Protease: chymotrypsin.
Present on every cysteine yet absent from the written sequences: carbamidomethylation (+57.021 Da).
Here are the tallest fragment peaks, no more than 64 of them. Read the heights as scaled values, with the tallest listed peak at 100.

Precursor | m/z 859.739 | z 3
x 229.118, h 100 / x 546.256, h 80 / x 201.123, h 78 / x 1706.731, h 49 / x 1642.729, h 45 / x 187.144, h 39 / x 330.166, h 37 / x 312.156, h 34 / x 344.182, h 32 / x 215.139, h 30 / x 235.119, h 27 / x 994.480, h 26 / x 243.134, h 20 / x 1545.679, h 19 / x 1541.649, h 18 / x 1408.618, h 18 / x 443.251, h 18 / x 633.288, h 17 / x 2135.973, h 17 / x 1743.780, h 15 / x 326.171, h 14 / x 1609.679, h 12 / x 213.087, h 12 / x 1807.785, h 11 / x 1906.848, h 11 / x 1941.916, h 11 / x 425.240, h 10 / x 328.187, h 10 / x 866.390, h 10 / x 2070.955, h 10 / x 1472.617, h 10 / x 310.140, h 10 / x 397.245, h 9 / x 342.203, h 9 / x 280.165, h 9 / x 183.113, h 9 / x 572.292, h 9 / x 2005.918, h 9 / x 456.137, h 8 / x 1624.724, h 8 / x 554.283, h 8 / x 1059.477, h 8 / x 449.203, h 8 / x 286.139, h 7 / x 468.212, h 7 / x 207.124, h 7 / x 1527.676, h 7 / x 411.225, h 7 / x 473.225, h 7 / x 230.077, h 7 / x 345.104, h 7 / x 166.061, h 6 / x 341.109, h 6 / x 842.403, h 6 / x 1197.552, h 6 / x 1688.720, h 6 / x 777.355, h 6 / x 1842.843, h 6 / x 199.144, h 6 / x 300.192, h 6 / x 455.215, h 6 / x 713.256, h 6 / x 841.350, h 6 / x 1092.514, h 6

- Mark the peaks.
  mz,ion
866.390,y(7)
994.480,y(8) +K
1472.617,y(12)
1609.679,y(13) +H
1706.731,y(14) +P
1807.785,y(15) +T
1906.848,y(16) +V
2005.918,y(17) +V
229.118,b(2) +VE
330.166,b(3) +T
443.251,b(4) +L
572.292,b(5) +E
546.256,y(9)-H2O 2+
1408.618,y(12)-CH4SO
1545.679,y(13)-CH4SO
1642.729,y(14)-CH4SO
1688.720,y(14)-H2O
1743.780,y(15)-CH4SO
1842.843,y(16)-CH4SO
1941.916,y(17)-CH4SO
2070.955,y(18)-CH4SO
1059.477,y(18)-NH3 2+
312.156,b(3)-H2O
425.240,b(4)-H2O
554.283,b(5)-H2O
1197.552,b(21)-H2O 2+
201.123,a(2)
187.144,internal-TL-CO
199.144,internal-VV
207.124,internal-PH-CO
215.139,internal-TL
230.077,internal-ND
235.119,internal-PH
243.134,internal-LE
300.192,internal-VVT
326.171,internal-ETL-H2O
328.187,internal-EVV
342.203,internal-LEV
344.182,internal-ETL
345.104,internal-NDD
397.245,internal-VVTP
473.225,internal-ETLE
713.256,internal-PHSEM[+15.9949]D

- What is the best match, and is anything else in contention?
    VETLEVVTPHSEM[+15.9949]DKKVENDDF	99%

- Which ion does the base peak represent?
  The peak at m/z 229.118 comes from b(2), that is, the first 2 residues (VE), charge 1+.